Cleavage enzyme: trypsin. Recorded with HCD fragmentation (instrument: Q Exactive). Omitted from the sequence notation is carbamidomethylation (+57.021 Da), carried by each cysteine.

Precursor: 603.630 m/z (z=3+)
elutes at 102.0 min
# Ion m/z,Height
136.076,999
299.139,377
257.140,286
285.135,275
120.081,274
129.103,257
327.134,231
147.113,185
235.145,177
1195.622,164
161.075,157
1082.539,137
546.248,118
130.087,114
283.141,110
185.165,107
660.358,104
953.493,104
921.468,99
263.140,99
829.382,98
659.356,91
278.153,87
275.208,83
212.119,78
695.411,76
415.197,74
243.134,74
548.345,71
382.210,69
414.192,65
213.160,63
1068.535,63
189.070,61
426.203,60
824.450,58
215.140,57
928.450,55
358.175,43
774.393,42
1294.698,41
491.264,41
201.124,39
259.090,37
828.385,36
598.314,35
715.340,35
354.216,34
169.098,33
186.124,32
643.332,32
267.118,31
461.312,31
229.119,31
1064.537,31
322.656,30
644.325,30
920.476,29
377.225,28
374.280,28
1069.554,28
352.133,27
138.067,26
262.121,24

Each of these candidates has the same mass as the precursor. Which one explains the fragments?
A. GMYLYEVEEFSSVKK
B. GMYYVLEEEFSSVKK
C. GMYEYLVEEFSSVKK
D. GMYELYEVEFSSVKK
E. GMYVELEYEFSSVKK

B fits best. Compare the matched b and y ions: 10 for A, 14 for B, 10 for C, 9 for D and 9 for E.

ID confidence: 99%
Fragment matches: 147.113 -> y1; 275.208 -> y2; 374.280 -> y3; 461.312 -> y4; 548.345 -> y5; 695.411 -> y6; 824.450 -> y7; 953.493 -> y8; 1082.539 -> y9; 1195.622 -> y10; 598.314 -> y10++; 1294.698 -> y11; 189.070 -> b2; 352.133 -> b3; 129.103 -> y1-H2O; 130.087 -> y1-NH3; 1064.537 -> y9-H2O; 161.075 -> a2; 185.165 -> int VL-CO; 213.160 -> int VL; 215.140 -> int LE-CO; 235.145 -> int YV-CO; 243.134 -> int LE; 263.140 -> int YV; 299.139 -> int YY-CO; 327.134 -> int YY; 426.203 -> int YYV; 120.081 -> F immonium; 136.076 -> Y immonium